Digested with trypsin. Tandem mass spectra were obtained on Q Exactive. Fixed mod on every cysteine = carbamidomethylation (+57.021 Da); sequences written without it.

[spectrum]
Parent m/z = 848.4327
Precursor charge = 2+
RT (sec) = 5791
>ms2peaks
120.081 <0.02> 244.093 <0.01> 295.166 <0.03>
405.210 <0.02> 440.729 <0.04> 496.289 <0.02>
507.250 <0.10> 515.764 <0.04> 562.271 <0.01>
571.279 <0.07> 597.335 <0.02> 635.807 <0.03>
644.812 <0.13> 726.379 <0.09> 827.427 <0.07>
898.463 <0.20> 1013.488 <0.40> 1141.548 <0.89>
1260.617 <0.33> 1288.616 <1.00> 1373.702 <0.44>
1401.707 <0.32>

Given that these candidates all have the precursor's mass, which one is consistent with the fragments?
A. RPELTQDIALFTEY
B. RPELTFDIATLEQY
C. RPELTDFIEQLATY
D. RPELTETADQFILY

D
Matches among the b and y ions: 2 for A, 2 for B, 2 for C and 13 for D.

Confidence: 0.99
Interpreted peaks: imm(F) 120.081; int DQ 244.093; y2 295.166; b7-H2O++ 405.210; b8-H2O++ 440.729; b4 496.289; b9++ 507.250; b10-H2O++ 562.271; b10++ 571.279; b5 597.335; b11-H2O++ 635.807; b11++ 644.812; b6 726.379; b7 827.427; b8 898.463; b9 1013.488; b10 1141.548; a11 1260.617; b11 1288.616; a12 1373.702; b12 1401.707